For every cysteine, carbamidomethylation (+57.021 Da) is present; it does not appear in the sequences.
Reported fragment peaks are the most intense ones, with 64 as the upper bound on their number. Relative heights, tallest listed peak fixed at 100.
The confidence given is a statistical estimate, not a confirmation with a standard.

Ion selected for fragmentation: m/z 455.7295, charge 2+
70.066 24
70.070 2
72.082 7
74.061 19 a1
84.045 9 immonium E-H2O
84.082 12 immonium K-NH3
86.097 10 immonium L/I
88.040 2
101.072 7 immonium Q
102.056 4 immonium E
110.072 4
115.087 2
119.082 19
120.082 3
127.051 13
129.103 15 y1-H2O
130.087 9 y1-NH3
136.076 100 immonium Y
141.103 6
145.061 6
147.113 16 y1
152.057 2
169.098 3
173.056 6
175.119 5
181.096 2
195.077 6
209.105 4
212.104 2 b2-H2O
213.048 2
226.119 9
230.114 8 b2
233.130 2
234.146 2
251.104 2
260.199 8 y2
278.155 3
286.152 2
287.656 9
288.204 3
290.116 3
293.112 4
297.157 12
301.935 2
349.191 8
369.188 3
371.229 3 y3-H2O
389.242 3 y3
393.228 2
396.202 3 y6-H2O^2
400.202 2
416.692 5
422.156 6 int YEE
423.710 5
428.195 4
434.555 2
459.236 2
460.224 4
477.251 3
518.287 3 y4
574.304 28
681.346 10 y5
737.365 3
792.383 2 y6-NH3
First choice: TQYEELK
Conf.: 0.99
Molecular formula: C40H63N9O15
Precursor error: +0.1 ppm
Bond coverage: 5 of 6
Residues the ladder does not order: T1-Q2

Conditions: Taxonomy: Homo sapiens. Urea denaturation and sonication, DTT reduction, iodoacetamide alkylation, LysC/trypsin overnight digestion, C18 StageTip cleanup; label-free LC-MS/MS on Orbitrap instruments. Sample conditions: time: 1 h; method: label-free. Proteins were subjected to digestion with trypsin. The fragments were produced by HCD.